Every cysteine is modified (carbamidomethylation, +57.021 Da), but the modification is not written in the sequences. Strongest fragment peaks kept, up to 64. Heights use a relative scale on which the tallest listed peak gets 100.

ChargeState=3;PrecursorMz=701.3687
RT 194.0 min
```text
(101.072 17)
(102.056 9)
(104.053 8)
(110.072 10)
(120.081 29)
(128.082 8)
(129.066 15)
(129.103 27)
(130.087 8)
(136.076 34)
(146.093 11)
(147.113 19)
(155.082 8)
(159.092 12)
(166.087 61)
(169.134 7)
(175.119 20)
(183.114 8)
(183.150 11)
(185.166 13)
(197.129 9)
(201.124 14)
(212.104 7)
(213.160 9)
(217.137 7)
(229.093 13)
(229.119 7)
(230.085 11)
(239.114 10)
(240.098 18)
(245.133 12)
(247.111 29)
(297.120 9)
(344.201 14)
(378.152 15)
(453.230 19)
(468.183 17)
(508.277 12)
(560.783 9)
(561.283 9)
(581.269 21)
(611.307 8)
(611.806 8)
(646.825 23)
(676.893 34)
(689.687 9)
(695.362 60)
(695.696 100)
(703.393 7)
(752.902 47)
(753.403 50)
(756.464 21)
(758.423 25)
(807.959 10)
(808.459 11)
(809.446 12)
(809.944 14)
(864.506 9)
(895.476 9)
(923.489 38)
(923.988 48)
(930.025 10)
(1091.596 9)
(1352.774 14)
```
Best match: QQGGNIIVATPGRLEDMFR (0.99)
Modified residues: none
Molecular formula: C90H148N28O28S
Mass error: +4.9 ppm
Explained intensity: 55%
Precursor neutral mass: 2101.084 Da
Matched peaks:
mz,ion
101.072,a1+
102.056,immonium E
104.053,immonium M
120.081,immonium F
155.082,int(PG)
175.119,y1+
185.166,int(IV-CO)
213.160,int(IV)
229.093,int(GGN)
239.114,b2-H2O+
240.098,b2-NH3+
297.120,b3-NH3+
453.230,y3+
468.183,b5-NH3+
560.783,y9++
561.283,y9++ 13C
581.269,b6-NH3+
611.307,y10++
611.806,y10++ 13C
646.825,y11++
695.362,prec-H2O+++
695.696,prec-NH3+++
752.902,y13++
753.403,y13++ 13C
809.446,y14++
809.944,y14++ 13C
923.489,y17++
923.988,y17++ 13C

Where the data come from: The analysed material came from Homo sapiens. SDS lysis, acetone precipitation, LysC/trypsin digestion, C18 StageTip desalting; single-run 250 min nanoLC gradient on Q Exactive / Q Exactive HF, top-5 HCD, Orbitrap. Sample details: material: cell line; strain: TOV112D. The digestion used trypsin. For these spectra the fragmentation method was HCD.